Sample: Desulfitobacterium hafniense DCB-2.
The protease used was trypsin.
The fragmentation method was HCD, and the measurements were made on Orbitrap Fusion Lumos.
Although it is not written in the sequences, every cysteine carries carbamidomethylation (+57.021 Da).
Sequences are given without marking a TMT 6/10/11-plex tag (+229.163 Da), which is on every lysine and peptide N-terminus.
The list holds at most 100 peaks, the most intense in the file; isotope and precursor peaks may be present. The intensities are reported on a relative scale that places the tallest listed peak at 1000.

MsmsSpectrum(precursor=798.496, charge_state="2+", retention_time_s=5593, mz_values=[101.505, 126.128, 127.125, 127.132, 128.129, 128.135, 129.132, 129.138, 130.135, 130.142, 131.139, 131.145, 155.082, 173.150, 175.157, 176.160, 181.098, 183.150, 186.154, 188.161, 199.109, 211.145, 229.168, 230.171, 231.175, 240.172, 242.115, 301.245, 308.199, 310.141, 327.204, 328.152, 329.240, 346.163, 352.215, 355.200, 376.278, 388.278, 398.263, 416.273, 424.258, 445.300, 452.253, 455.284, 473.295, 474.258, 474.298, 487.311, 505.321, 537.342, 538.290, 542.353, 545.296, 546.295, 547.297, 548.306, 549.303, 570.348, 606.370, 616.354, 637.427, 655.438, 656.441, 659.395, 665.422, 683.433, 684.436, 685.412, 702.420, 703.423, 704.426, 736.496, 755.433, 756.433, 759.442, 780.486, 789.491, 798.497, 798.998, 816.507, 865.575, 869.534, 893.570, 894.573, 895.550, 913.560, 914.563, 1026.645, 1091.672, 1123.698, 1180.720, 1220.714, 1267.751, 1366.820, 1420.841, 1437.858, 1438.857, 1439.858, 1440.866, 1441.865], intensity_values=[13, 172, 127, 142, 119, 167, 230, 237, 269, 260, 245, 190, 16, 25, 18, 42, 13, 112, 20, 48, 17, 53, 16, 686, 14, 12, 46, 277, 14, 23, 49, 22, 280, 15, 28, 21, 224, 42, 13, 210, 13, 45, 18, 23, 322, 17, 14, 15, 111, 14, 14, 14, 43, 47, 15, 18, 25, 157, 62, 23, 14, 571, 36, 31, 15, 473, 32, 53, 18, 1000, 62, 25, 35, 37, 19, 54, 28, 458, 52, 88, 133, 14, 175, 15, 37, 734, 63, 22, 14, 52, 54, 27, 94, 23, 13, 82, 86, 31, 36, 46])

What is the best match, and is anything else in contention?
VSGPIPLPTEK
Confidence: 0.99

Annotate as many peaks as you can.
y1: 376.278
y2: 505.321
y3: 606.370
y4: 703.423
y5: 816.507
y6: 913.560
y7: 1026.645
y8: 1123.698
y9: 1180.720
y10: 1267.751
b1: 329.240
b2: 416.273
b3: 473.295
b4: 570.348
b5: 683.433
b6: 780.486
b7: 893.570
b9: 1091.672
b10: 1220.714
y2-H2O: 487.311
y4-H2O: 685.412
y6-H2O: 895.550
b2-H2O: 398.263
b3-H2O: 455.284
b5-H2O: 665.422
a1: 301.245
a2: 388.278
a3: 445.300
a4: 542.353
a5: 655.438
a7: 865.575
precursor-H2O(2+): 789.491
precursor(2+): 798.497
int GP: 155.082
int PT-H2O: 181.098
int PI-CO: 183.150
int PT: 199.109
int PI: 211.145
int SGP: 242.115
int PIP: 308.199
int PTE-H2O: 310.141
int PTE: 328.152
int SGPI: 355.200
int PLPTE: 538.290
intact tag: 230.171
reporter ion: 126.128
reporter ion: 127.125
reporter ion: 127.132
reporter ion: 128.129
reporter ion: 128.135
reporter ion: 129.132
reporter ion: 129.138
reporter ion: 130.135
reporter ion: 130.142
reporter ion: 131.139
reporter ion: 131.145
intact tag+i: 231.175
b3+i: 474.298
a5+i: 656.441
b5+i: 684.436
y4+i: 704.426
precursor(2+)+i: 798.998
b7+i: 894.573
y6+i: 914.563